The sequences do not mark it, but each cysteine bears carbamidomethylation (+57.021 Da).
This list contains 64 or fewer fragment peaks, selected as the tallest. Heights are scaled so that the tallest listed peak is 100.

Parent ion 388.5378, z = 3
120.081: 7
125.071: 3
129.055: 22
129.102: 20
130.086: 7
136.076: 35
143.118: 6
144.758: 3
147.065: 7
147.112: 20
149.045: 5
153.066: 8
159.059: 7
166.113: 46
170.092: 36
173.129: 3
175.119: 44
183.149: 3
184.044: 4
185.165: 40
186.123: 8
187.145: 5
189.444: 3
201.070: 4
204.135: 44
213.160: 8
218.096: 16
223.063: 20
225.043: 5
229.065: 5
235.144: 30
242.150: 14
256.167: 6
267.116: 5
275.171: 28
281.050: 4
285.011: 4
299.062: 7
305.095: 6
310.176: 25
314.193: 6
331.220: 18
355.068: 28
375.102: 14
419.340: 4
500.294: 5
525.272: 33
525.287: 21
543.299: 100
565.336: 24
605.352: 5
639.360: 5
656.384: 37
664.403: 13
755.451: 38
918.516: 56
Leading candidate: NMYVIPDRR [very strong]
PTMs: none
Molecular formula: C50H82N16O14S
Theoretical neutral mass: 1162.5917 Da
Precursor error: -0.1 ppm
Explained intensity: 49%
Bond coverage: 7 of 8
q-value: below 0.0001
Source protein: Condensin complex subunit 1 (LOC113499036, A0A7E5W3F9)
Position in protein: 560-568
Organism: Trichoplusia ni
Order not shown by the fragments: P6-D7
Fragment matches:
120.081: 7 = n/a
125.071: 3 = n/a
129.055: 22 = n/a
129.102: 20 = n/a
130.086: 7 = n/a
136.076: 35 = imm(Y)
143.118: 6 = n/a
144.758: 3 = n/a
147.065: 7 = n/a
147.112: 20 = n/a
149.045: 5 = n/a
153.066: 8 = n/a
159.059: 7 = n/a
166.113: 46 = y2(2+)
170.092: 36 = n/a
173.129: 3 = n/a
175.119: 44 = y1
183.149: 3 = n/a
184.044: 4 = n/a
185.165: 40 = int. VI-CO
186.123: 8 = n/a
187.145: 5 = n/a
189.444: 3 = n/a
201.070: 4 = n/a
204.135: 44 = n/a
213.160: 8 = int. VI
218.096: 16 = a2
223.063: 20 = n/a
225.043: 5 = n/a
229.065: 5 = b2-NH3
235.144: 30 = n/a
242.150: 14 = n/a
256.167: 6 = n/a
267.116: 5 = n/a
275.171: 28 = n/a
281.050: 4 = n/a
285.011: 4 = n/a
299.062: 7 = n/a
305.095: 6 = n/a
310.176: 25 = n/a
314.193: 6 = y2-NH3
331.220: 18 = y2
355.068: 28 = n/a
375.102: 14 = n/a
419.340: 4 = n/a
500.294: 5 = n/a
525.272: 33 = n/a
525.287: 21 = y8(2+)
543.299: 100 = y4
565.336: 24 = n/a
605.352: 5 = n/a
639.360: 5 = y5-NH3
656.384: 37 = y5
664.403: 13 = n/a
755.451: 38 = y6
918.516: 56 = y7

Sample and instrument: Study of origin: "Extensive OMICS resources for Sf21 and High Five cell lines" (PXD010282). The study covers Spodoptera frugiperda and Trichoplusia ni. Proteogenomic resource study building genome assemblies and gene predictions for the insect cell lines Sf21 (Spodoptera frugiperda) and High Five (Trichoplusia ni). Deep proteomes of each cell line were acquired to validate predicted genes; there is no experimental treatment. Recorded for this sample: strain: High Five; material: cells; extract: tryptic peptides, high pH reversed-phase prefractionated; method: MaxQuant Andromeda peak list, HCD FTMS. Protein cleavage by trypsin. The peak lists were processed by MaxQuant, which moves fragments of known charge to their 1+ m/z.